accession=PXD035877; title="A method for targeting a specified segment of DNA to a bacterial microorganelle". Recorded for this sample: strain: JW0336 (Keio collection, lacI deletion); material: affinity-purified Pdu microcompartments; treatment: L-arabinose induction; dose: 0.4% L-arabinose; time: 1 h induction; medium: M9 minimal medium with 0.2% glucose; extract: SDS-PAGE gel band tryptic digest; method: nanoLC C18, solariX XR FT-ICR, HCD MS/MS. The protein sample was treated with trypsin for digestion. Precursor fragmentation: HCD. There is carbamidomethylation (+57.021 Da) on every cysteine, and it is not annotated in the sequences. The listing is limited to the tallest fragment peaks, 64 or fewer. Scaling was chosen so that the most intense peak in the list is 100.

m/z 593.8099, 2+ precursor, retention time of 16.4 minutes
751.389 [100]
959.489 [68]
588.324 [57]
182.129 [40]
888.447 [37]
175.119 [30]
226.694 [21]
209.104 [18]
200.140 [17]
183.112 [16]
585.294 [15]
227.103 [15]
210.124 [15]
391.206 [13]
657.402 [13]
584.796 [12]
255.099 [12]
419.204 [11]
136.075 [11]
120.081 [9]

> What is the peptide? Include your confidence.
1. QVAHYLWNR	firm, 99%

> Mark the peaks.
136.075: immonium Y | 175.119: y1 | 200.140: a2 | 209.104: internal AH | 210.124: b2-H2O | 419.204: b4-NH3 | 585.294: precursor-NH3^2 | 588.324: y4 | 751.389: y5 | 888.447: y6 | 959.489: y7